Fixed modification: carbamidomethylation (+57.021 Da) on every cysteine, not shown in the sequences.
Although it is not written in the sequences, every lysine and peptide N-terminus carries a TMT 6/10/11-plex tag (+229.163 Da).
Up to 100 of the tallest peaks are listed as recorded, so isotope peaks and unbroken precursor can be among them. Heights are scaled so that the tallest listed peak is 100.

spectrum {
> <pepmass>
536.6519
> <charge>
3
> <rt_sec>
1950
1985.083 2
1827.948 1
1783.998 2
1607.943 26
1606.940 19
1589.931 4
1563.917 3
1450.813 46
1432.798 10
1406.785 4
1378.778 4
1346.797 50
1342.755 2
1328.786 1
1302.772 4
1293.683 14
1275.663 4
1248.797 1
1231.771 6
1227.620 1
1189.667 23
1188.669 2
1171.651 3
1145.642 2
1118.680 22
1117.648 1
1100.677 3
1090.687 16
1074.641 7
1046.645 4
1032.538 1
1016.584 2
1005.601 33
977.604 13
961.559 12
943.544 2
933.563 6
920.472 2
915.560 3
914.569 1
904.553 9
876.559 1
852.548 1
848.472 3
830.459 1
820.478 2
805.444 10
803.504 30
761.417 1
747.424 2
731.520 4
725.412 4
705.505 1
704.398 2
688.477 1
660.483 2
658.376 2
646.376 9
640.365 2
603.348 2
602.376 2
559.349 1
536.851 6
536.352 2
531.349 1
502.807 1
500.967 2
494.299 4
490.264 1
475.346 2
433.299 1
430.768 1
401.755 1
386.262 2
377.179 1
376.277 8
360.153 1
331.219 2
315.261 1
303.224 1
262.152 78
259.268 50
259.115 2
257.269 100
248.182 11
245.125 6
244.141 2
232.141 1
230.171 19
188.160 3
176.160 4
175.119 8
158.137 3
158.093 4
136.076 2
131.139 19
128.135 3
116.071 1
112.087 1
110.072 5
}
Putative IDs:
#1 TKDTTIIDSR: 99%
Modifications: only the fixed ones | Intensity explained: 46% | Backbone bonds with an ion: 9 of 9 | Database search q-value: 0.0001 | Source protein: Glutathione hydrolase proenzyme (ggt, P54422) | Residues: 104-113 | Measured neutral mass: 1606.934 Da
Ions assigned: 262.152 y2, 1346.797 b8, 1005.601 b5, 803.504 b3, 1607.943 p, 1118.680 b6, 230.171 tag ion, 131.139 reporter ion, 1090.687 a6, 977.604 a5, 805.444 y7, 904.553 b4, 175.119 y1, 245.125 y2-17, 1231.771 b7, 158.093 y1-17, 494.299 b5-18^2, 1100.677 b6-18, 128.135 reporter ion, 331.219 b1, 920.472 y8, 244.141 y2-18, 660.483 a2, 704.398 y6, 603.348 y5, 876.559 a4, 688.477 b2, 112.087 imm. R-17, 377.179 y3, 360.153 y3-17, 1328.786 b8-18, 490.264 y4, 303.224 a1

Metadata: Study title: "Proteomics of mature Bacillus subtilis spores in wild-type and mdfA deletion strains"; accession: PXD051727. Sample organism: Bacillus subtilis PY79. Sample details: strain: PY79; material: mature spores; extract: high pH reversed-phase peptide fraction; fraction: 4. Proteins were cut into peptides with trypsin. Spectrometer: Orbitrap Fusion.